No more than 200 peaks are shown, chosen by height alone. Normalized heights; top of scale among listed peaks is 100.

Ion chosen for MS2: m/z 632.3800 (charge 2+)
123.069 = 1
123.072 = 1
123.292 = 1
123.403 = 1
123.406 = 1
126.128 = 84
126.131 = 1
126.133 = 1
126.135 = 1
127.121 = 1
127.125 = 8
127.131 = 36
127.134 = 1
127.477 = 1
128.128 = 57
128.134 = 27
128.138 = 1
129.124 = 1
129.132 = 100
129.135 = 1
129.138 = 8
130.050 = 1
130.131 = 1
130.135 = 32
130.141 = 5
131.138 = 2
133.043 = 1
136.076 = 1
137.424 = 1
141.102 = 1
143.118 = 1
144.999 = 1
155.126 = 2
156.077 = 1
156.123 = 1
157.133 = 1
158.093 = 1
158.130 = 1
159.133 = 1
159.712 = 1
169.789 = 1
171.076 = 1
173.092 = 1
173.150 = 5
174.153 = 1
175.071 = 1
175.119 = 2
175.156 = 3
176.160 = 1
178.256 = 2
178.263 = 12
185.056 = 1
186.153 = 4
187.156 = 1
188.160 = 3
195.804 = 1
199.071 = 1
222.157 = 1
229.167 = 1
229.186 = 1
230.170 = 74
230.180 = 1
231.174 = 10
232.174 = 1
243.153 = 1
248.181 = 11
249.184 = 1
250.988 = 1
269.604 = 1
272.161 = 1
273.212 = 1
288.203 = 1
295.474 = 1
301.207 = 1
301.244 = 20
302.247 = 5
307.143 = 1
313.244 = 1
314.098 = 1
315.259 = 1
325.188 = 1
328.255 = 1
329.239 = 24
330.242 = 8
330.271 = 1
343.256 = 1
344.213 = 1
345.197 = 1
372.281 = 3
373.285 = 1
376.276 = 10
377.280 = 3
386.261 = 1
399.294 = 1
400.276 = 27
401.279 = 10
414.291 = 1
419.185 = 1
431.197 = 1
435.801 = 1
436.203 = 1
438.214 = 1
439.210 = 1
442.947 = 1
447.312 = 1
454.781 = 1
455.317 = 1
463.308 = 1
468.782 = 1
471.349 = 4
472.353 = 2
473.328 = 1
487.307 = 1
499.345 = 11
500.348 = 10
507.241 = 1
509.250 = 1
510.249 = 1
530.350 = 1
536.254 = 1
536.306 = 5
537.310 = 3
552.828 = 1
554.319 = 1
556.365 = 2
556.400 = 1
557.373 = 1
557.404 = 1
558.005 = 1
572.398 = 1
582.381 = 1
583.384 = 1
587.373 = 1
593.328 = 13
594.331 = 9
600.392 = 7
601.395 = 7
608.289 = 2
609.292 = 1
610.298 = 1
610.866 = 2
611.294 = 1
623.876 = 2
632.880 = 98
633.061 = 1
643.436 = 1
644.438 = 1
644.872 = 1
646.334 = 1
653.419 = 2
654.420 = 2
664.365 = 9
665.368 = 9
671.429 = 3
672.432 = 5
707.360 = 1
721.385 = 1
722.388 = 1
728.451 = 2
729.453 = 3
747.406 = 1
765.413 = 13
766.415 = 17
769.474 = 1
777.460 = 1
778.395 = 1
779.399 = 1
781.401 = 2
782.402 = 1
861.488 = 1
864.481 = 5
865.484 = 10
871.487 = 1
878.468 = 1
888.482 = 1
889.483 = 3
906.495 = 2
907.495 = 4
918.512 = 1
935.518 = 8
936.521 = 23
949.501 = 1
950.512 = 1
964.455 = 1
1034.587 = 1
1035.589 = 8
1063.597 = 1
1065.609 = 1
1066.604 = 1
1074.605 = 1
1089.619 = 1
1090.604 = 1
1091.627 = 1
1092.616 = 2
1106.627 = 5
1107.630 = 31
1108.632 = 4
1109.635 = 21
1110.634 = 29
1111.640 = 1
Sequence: [TMT6plex]-VAVTAGC[Carbamidomethyl]K[TMT6plex] [99%]
Chemical formula: C49[13C]8H100N12[15N]2O15S | Precursor mass error: +2.5 ppm | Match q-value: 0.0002 | Precursor neutral mass: 1262.745 Da
Explained peaks: 126.13: reporter ion | 126.13: reporter ion | 126.13: reporter ion | 126.14: reporter ion | 127.12: reporter ion | 127.13: reporter ion | 127.13: reporter ion | 127.13: reporter ion | 128.13: reporter ion | 128.13: reporter ion | 128.14: reporter ion | 129.12: reporter ion | 129.13: reporter ion | 129.14: reporter ion | 129.14: reporter ion | 130.13: reporter ion | 130.14: reporter ion | 130.14: reporter ion | 131.14: reporter ion | 133.04: immonium C(cam) | 230.17: intact tag | 231.17: intact tag M+1 | 232.17: intact tag M+2 | 272.16: int. AVT | 301.24: a1 | 302.25: a1 M+1 | 329.24: b1 | 330.24: b1 M+1 | 372.28: a2 | 373.29: a2 M+1 | 376.28: y1 | 377.28: y1 M+1 | 400.28: b2 | 401.28: b2 M+1 | 471.35: a3 | 499.35: b3 | 536.31: y2 | 537.31: y2 M+1 | 572.40: a4 | 582.38: b4-H2O | 593.33: y3 | 594.33: y3 M+1 | 600.39: b4 | 643.44: a5 | 653.42: b5-H2O | 654.42: b5-H2O M+1 | 664.37: y4 | 671.43: b5 | 728.45: b6 | 747.41: y5-H2O | 765.41: y5 | 864.48: y6 | 888.48: b7 | 935.52: y7

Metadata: Species sampled: Cricetulus griseus. Experimental condition: tmt channels: CHO-K1-IgG cells, CHL-YN-IgG cells, lung tissue (triplicates); fraction: 12. Enzyme: trypsin. Measured on Orbitrap Fusion Lumos (HCD).